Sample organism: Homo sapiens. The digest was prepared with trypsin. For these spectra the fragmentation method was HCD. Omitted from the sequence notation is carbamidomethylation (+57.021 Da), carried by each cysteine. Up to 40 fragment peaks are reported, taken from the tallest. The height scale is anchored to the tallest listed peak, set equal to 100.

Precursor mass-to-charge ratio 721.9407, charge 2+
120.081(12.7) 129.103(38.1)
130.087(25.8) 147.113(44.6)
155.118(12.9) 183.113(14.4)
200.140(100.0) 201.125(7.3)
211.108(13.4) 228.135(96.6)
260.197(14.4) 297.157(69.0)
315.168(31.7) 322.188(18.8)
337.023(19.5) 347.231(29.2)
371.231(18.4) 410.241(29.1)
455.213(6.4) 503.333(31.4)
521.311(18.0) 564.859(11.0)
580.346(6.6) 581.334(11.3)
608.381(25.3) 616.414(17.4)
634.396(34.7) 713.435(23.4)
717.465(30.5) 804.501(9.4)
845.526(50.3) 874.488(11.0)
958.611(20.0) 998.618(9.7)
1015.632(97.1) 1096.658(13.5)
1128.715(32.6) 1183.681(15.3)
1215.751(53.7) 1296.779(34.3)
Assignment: NLSLGLQTLRSLK
Reliability: firm
Modifications: none
Molecular formula: C63H115N19O19
Calculated monoisotopic mass: 1441.8617 Da
Matched intensity: 87%
Source protein: Nuclear receptor-interacting protein 3 (NRIP3, Q9NQ35)
Species: Homo sapiens
Measured neutral mass: 1441.867 Da
Peak annotations: 200.140 -> a2+, 1015.632 -> y9+, 228.135 -> b2+, 297.157 -> b3-H2O+, 1215.751 -> y11+, 845.526 -> y7+, 147.113 -> y1+, 129.103 -> y1-H2O+, 1296.779 -> b12+, 1128.715 -> y10+, 315.168 -> b3+, 503.333 -> y4+, 717.465 -> y6+, 347.231 -> y3+, 410.241 -> b4-H2O+, 130.087 -> y1-NH3+, 608.381 -> y11++, 713.435 -> parent-NH3++, 958.611 -> y8+, 371.231 -> LSLG internal, 616.414 -> y5+, 1183.681 -> b11+, 260.197 -> y2+, 183.113 -> LS-H2O internal, 1096.658 -> b10+, 211.108 -> b2-NH3+, 581.334 -> b6-NH3+, 564.859 -> y10++, 201.125 -> LS internal, 580.346 -> b6-H2O+